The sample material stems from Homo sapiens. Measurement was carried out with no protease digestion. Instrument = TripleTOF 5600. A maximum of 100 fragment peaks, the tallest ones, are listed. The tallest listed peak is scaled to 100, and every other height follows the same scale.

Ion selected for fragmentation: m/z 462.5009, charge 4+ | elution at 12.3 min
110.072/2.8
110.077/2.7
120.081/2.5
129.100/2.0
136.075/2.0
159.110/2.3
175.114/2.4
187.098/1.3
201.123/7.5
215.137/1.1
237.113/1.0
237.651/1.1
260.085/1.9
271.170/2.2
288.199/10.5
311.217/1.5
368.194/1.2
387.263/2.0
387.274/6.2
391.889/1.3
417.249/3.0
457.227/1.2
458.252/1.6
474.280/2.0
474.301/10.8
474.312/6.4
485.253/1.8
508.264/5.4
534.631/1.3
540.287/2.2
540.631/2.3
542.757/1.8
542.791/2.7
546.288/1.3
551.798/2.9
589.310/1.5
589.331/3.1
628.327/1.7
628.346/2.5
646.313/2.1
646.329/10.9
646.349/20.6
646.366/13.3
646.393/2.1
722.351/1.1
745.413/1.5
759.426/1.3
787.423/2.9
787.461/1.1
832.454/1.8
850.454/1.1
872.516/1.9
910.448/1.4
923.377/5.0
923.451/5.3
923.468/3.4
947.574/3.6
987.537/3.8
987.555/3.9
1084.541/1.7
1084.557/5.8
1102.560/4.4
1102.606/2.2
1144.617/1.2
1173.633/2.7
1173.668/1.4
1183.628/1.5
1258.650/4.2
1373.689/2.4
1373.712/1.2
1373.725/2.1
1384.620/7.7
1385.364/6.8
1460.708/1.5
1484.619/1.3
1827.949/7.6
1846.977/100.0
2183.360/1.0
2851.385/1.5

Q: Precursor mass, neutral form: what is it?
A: That works out to 1845.974 Da: (m/z − 1.00728) × 4.

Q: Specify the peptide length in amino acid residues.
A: 16 residues in total.

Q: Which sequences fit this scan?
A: DLKTRTYHSVGDSVLR
Confidence: 99%
Other contenders: n/a

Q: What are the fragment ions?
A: 175.114: y1, 288.199: y2, 387.274: y3, 474.301: y4, 237.651: y4++, 589.331: y5, 646.349: y6, 745.413: y7, 832.454: y8, 485.253: y9++, 540.287: y14+++, 458.252: b4, 508.264: b8++, 1102.560: b9, 551.798: b9++, 368.194: b9+++, 1258.650: b11, 1373.689: b12, 1460.708: b13, 271.170: y2-NH3, 628.346: y6-H2O, 1084.557: b9-H2O, 542.791: b9-H2O++, 1183.628: b10-H2O, 722.351: b13-NH3++, 201.123: a2, 1846.977: precursor, 260.085: internal-GDS, 110.072: Imm-H, 136.075: Imm-Y, 540.631: y14+++ isotope

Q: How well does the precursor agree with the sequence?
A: Theoretical m/z = 462.4997, thus error = +2.6 ppm.

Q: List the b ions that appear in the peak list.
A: b4, b8, b9, b11, b12 and b13.